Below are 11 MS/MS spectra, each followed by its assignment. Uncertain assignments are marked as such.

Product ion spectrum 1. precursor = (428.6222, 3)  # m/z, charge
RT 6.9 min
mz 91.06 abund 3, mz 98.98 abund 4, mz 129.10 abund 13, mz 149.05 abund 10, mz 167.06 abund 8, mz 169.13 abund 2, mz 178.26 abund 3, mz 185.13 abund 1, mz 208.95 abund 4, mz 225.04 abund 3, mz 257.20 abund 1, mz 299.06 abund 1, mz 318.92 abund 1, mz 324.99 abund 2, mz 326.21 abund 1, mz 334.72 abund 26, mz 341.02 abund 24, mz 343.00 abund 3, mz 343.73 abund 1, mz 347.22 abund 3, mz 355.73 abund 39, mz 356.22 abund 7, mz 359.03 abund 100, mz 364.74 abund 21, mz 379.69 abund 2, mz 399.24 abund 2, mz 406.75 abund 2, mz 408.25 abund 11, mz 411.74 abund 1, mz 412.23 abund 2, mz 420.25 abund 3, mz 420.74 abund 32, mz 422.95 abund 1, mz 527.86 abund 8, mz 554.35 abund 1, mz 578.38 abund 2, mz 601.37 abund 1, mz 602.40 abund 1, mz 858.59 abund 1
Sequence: KTPVKKKAKKAG, fairly confident
Molecular formula: C58H110N18O14
Calculated mass: 1282.8449 Da
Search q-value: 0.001
Protein match: Histone H1.3 (H1-3, P16402)
Peak identities:
| m/z | ion |
|---|---|
| 422.95 | prec-17(3+) |
| 527.86 | y10(2+) |
| 578.38 | y11(2+) |
| 602.40 | y6 |
| 858.59 | y8 |

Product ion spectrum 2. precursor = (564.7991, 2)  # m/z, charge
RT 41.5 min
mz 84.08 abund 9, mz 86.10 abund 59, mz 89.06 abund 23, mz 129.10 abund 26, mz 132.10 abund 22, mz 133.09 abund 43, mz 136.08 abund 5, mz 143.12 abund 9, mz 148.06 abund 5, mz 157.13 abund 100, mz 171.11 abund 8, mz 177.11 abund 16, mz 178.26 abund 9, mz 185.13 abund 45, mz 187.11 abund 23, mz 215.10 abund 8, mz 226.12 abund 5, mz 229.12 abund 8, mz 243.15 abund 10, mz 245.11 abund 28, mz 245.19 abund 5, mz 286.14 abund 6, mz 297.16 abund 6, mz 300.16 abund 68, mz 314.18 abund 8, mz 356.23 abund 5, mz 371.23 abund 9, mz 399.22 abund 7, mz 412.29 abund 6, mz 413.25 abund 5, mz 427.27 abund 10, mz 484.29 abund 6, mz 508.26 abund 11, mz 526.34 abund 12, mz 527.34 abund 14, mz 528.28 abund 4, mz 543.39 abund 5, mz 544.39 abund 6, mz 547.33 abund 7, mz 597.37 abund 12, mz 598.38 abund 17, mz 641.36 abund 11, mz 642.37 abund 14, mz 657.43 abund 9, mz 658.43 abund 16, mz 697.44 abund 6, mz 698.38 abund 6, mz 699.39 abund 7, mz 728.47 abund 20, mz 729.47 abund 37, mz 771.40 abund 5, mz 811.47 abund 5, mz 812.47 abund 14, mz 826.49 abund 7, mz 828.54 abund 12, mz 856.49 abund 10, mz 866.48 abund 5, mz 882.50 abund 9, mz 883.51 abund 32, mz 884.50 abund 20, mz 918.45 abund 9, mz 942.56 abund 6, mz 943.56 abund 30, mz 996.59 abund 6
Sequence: unknown

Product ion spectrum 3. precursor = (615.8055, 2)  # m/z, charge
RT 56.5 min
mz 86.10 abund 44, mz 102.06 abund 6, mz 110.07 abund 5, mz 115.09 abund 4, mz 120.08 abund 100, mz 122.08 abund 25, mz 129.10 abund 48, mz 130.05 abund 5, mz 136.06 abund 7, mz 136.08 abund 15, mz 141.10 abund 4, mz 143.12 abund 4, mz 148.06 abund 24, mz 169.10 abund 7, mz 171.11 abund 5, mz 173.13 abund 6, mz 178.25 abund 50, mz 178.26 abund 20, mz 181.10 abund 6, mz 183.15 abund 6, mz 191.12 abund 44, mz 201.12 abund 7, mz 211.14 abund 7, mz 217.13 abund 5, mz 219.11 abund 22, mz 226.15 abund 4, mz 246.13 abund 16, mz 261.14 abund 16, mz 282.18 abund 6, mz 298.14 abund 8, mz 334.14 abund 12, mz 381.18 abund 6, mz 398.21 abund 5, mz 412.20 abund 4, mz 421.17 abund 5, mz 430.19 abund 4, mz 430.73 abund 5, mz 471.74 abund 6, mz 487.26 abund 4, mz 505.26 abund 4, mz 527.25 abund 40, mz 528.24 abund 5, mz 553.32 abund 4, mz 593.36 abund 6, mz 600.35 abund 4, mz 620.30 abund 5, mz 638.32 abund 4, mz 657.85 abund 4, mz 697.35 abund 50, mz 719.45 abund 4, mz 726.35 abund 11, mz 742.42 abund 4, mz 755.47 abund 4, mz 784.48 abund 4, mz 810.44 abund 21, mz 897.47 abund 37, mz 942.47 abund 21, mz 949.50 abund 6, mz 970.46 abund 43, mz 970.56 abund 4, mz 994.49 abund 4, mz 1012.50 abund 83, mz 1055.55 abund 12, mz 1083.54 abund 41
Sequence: not identified

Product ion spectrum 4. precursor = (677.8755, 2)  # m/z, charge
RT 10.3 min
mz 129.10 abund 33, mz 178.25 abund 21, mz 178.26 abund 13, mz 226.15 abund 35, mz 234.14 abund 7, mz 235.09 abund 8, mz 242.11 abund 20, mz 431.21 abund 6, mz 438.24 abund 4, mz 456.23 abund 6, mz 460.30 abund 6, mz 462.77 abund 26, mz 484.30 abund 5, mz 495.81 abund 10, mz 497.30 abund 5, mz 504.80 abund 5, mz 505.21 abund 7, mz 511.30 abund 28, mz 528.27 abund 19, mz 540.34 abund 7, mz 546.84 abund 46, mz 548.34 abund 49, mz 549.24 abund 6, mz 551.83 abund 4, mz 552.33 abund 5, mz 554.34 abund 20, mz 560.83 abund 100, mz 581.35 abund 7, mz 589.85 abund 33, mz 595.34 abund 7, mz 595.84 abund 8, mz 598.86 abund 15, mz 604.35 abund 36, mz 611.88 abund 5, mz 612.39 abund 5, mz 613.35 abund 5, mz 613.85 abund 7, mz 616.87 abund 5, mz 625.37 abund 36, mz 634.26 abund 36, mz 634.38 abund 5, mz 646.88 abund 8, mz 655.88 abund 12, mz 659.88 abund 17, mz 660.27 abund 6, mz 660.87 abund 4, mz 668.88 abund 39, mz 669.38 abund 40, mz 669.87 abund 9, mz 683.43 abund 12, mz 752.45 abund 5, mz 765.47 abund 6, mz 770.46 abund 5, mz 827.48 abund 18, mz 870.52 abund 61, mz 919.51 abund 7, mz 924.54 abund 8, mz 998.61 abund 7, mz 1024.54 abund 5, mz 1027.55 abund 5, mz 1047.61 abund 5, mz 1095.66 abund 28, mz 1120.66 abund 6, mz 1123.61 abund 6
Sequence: GAAKRKASGPPVSE, confident
Molecular formula: C57H99N19O19
Calculated mass: 1353.7365 Da
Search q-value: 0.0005
Protein match: Histone H1.4 (H1-4, P10412)
Peak identities:
| m/z | ion |
|---|---|
| 235.09 | y2 |
| 242.11 | internal SGP |
| 431.21 | y4 |
| 462.77 | b10(2+) |
| 484.30 | b5 |
| 511.30 | b11(2+) |
| 528.27 | y5 |
| 551.83 | b12-18(2+) |
| 552.33 | b12-17(2+) |
| 560.83 | b12(2+) |
| 595.34 | b13-18(2+) |
| 595.84 | b13-18(2+) iso1 |
| 604.35 | b13(2+) |
| 612.39 | b6 |
| 613.85 | y12(2+) |
| 683.43 | b7 |
| 752.45 | b8-18 |
| 770.46 | b8 |
| 827.48 | b9 |
| 924.54 | b10 |
| 1027.55 | y10 |
| 1120.66 | b12 |

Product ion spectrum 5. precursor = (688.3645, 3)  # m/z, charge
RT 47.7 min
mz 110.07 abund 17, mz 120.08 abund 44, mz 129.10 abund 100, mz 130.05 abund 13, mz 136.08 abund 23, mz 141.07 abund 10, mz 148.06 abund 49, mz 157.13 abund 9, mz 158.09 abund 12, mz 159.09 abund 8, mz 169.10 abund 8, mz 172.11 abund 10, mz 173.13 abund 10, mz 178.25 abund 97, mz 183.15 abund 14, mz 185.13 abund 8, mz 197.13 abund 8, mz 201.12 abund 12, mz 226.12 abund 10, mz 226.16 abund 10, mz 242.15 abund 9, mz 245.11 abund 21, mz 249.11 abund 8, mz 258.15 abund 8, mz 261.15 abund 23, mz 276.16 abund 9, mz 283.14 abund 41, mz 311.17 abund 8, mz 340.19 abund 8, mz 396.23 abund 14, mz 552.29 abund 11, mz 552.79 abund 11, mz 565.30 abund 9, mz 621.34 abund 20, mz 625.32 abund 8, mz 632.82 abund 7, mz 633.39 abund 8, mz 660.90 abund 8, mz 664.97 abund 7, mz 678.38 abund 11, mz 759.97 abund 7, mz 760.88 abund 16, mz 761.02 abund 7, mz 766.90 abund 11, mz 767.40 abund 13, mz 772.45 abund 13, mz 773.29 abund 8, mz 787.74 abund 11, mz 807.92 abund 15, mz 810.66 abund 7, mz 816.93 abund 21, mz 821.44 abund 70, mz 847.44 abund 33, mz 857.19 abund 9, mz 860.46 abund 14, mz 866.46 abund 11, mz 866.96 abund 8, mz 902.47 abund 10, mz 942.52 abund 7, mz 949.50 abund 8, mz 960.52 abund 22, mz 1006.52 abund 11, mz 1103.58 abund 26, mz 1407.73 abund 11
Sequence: not identified

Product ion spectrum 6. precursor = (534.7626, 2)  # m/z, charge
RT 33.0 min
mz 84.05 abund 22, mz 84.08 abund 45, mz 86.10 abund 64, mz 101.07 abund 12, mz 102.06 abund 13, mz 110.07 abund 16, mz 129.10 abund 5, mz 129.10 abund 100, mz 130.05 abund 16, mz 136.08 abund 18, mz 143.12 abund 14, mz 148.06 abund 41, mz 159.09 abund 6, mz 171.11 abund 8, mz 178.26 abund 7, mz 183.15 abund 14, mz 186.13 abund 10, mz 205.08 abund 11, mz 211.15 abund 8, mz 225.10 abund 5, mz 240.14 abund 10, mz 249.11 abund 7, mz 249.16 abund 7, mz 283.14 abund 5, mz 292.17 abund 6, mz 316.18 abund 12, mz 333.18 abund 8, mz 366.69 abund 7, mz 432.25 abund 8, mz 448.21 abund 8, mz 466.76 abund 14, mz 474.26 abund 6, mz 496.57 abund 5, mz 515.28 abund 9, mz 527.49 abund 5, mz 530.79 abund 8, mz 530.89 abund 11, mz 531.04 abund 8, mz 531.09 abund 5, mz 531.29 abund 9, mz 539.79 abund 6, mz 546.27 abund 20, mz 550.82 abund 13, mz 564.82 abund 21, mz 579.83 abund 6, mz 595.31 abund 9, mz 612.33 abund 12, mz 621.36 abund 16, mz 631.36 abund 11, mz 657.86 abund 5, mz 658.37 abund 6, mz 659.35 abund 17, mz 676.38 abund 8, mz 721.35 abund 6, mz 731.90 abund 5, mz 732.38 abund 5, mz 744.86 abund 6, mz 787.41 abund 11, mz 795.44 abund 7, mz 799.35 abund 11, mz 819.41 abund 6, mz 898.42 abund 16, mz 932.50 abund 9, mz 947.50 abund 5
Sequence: AVVNTVDISE plus a sodium ion in place of a proton (+21.982 Da), site not determined, tentative
Peak identities:
| m/z | ion |
|---|---|
| 84.05 | E-18 immonium |
| 86.10 | L/I immonium |
| 102.06 | E immonium |
| 130.05 | y1-18 |
| 143.12 | a2 |
| 148.06 | y1 |
| 171.11 | b2 |
| 721.35 | b7 |
| 799.35 | y7 |
| 898.42 | y8 |

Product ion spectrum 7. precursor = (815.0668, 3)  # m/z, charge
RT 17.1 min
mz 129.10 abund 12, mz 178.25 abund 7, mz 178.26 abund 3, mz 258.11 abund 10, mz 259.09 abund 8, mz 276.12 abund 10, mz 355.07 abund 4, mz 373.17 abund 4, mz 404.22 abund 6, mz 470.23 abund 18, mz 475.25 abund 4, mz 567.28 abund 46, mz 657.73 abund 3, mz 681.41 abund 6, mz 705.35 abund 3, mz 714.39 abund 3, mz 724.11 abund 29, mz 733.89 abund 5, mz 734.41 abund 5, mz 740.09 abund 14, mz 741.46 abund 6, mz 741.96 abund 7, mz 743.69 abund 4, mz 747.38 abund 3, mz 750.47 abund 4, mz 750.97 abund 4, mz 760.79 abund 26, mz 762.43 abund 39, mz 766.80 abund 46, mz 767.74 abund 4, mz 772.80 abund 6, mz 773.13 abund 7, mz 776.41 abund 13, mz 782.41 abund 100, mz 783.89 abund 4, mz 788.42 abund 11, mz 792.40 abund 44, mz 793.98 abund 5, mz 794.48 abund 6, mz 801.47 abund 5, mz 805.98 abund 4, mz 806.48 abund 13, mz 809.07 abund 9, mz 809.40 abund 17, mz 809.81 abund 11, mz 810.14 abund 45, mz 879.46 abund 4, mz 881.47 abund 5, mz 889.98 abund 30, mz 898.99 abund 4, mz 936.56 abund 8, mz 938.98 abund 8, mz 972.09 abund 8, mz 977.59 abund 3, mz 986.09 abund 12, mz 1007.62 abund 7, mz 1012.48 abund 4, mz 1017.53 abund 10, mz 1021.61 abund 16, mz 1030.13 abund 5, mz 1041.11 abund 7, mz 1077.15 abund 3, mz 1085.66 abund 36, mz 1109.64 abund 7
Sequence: LTPRAPGS(ph)PRGQHEPSKPPPAGE, fairly confident
Molecular formula: C102H164N33O35P
Calculated mass: 2442.1805 Da
Protein match: Coiled-coil domain-containing protein 86 (CCDC86, Q9H6F5)
Peak identities:
| m/z | ion |
|---|---|
| 258.11 | y3-18 |
| 276.12 | y3 |
| 373.17 | y4 |
| 470.23 | y5 |
| 567.28 | y6 |
| 733.89 | b14-98(2+) |
| 743.69 | y21(3+) |
| 762.43 | b8-98 |
| 782.41 | y8 |
| 783.89 | y15-17(2+) |
| 792.40 | y15(2+) |
| 809.07 | prec-18(3+) |
| 809.40 | prec-17(3+) |
| 879.46 | y9 |
| 889.98 | b17-98(2+) |
| 938.98 | b17(2+) |
| 1017.53 | y20-98(2+) |

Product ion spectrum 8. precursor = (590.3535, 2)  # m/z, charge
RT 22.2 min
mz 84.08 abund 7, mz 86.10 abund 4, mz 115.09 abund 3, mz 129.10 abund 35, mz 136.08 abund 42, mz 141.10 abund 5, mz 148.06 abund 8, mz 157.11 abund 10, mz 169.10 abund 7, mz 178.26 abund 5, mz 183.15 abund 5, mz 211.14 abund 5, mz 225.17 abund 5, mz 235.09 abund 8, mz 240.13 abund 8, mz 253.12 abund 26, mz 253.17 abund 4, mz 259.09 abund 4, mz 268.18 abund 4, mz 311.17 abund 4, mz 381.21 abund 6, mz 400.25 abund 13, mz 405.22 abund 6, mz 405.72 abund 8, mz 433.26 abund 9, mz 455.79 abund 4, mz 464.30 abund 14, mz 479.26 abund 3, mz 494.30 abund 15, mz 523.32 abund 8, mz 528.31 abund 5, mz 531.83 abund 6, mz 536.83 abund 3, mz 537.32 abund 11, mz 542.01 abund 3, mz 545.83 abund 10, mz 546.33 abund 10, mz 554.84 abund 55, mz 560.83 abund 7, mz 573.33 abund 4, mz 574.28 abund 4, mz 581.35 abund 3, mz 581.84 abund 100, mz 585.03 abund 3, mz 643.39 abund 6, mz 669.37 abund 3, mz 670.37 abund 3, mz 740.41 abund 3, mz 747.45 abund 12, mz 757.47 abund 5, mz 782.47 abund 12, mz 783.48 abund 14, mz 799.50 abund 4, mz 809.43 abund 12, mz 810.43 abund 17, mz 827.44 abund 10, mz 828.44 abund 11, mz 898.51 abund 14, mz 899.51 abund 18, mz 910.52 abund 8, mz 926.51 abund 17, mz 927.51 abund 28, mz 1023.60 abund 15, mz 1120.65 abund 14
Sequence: RLYPLRKYA, confident
Molecular formula: C56H90N16O12
Calculated mass: 1178.6924 Da
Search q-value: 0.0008
Protein match: Large ribosomal subunit protein uL29 (RPL35, P42766)
Peak identities:
| m/z | ion |
|---|---|
| 84.08 | K-17 immonium |
| 86.10 | L/I immonium |
| 136.08 | Y immonium |
| 183.15 | internal PL-28 |
| 211.14 | internal PL |
| 253.12 | y2 |
| 253.17 | b2-17 |
| 381.21 | y3 |
| 400.25 | b6(2+) |
| 433.26 | b3 |
| 455.79 | b7-17(2+) |
| 464.30 | b7(2+) |
| 536.83 | b8-18(2+) |
| 537.32 | y4 |
| 545.83 | b8(2+) |
| 581.35 | prec-18(2+) |
| 581.84 | prec-17(2+) |
| 643.39 | b5 |
| 747.45 | y6 |
| 782.47 | b6-17 |
| 799.50 | b6 |
| 910.52 | y7 |
| 1023.60 | y8 |

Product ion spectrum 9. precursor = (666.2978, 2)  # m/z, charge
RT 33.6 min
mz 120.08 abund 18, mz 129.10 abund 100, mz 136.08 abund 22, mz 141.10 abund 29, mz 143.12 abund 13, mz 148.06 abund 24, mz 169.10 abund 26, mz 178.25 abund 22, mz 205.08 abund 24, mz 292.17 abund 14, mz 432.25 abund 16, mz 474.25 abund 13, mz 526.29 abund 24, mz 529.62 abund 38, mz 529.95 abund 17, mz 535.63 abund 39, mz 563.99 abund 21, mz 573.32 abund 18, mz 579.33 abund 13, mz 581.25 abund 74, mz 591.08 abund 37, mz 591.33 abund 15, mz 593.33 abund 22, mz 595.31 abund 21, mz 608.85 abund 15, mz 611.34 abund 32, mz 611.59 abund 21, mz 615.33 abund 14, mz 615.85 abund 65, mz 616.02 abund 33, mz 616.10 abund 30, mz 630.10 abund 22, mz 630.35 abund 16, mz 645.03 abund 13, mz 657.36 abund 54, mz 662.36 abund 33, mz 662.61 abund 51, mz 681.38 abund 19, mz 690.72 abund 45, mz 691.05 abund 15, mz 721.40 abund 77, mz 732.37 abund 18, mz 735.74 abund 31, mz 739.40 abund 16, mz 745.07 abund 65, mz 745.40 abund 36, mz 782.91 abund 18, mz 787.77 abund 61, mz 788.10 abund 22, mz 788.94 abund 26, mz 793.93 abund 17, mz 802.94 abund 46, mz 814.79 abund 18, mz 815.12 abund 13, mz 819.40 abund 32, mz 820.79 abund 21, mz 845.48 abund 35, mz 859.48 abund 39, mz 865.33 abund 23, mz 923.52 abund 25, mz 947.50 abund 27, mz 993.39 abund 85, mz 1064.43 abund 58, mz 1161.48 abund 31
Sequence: VAPAGASYNPSFE + a sodium ion in place of a proton (+21.982 Da) (site open), tentative
Peak identities:
| m/z | ion |
|---|---|
| 120.08 | F immonium |
| 136.08 | Y immonium |
| 143.12 | a2 |
| 865.33 | y7 |
| 993.39 | y9 |
| 1064.43 | y10 |
| 1161.48 | y11 |

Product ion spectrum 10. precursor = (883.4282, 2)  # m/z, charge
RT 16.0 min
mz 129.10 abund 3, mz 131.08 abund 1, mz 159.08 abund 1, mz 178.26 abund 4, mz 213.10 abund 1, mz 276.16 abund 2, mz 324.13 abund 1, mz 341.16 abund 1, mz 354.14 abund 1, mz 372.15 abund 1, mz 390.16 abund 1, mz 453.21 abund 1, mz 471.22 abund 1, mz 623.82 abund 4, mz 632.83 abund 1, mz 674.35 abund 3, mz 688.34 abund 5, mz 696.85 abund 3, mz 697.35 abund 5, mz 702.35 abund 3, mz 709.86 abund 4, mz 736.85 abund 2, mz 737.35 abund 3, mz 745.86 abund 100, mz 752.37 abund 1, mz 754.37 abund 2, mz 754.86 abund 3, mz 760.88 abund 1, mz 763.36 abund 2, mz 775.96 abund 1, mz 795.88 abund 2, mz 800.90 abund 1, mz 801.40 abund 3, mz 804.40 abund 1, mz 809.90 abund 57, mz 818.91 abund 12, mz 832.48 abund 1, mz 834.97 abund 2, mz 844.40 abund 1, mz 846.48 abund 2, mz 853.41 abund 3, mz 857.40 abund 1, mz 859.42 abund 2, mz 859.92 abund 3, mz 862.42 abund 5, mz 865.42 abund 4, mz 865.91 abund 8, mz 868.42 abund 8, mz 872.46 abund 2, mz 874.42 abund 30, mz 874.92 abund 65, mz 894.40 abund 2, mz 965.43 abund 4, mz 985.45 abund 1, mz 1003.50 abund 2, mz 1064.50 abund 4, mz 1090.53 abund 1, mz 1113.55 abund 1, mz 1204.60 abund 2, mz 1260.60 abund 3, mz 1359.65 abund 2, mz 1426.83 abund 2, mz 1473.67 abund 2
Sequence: SASGSVGRVAMSREDKE, confident
Molecular formula: C69H120N24O28S
Calculated mass: 1764.8425 Da
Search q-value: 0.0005
Protein match: Multiple myeloma tumor-associated protein 2 (MMTAG2, Q9BU76)
Peak identities:
| m/z | ion |
|---|---|
| 131.08 | a2 |
| 159.08 | b2 |
| 276.16 | y2 |
| 372.15 | b5-18 |
| 390.16 | b5 |
| 471.22 | b6-18 |
| 623.82 | b13(2+) |
| 688.34 | b14(2+) |
| 702.35 | b8 |
| 736.85 | b15-18(2+) |
| 737.35 | b15-17(2+) |
| 745.86 | b15(2+) |
| 752.37 | y14-17(2+) |
| 760.88 | y14(2+) |
| 763.36 | y6 |
| 795.88 | y15-17(2+) |
| 800.90 | b16-18(2+) |
| 804.40 | y15(2+) |
| 809.90 | b16(2+) |
| 872.46 | b10 |
| 874.42 | prec-18(2+) |
| 874.92 | prec-17(2+) |
| 894.40 | y7 |
| 965.43 | y8 |
| 1003.50 | b11 |
| 1064.50 | y9 |
| 1090.53 | b12 |
| 1260.60 | y11-17 |
| 1473.67 | b15-17 |

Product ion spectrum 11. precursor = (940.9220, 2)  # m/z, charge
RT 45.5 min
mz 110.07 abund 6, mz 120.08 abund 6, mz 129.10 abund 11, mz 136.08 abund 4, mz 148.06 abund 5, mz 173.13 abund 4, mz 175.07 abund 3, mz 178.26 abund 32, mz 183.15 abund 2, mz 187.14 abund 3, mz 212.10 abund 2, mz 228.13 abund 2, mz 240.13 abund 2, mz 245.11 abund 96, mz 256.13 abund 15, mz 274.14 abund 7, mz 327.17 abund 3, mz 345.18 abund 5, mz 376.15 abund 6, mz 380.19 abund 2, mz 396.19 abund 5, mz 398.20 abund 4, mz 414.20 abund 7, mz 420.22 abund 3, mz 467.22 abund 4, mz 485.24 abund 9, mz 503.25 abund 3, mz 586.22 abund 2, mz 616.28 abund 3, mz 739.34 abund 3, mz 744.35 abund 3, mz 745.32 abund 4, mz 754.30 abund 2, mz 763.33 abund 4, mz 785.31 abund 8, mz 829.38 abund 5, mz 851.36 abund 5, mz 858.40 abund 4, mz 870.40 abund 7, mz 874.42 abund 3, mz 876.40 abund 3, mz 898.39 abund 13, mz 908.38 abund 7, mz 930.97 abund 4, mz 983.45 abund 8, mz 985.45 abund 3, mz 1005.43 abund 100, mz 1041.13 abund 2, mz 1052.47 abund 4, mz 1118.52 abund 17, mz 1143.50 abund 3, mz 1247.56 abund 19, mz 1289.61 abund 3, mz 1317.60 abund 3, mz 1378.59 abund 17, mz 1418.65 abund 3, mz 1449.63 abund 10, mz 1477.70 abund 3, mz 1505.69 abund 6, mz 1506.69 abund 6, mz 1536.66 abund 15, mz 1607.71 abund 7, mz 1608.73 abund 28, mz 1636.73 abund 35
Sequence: no peptide assigned

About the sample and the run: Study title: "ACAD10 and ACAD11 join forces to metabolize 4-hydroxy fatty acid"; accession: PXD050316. Biological source: Homo sapiens. The study examines how ACAD10 and ACAD11 metabolize 4-hydroxy fatty acids and how ACAD10 is internally cleaved during maturation. This dataset contains proteomic analysis of HA-tagged ACAD10 pulled down from HepG2 cells, used to map the internal cleavage site of ACAD10 by searching with trypsin or GluC (semi-specific) digestion settings. Experimental condition: material: cell lysate affinity pull-down; extract: anti-HA pull-down. The protease here was Glu-C. How were the spectra acquired? On Orbitrap Fusion Lumos, using HCD.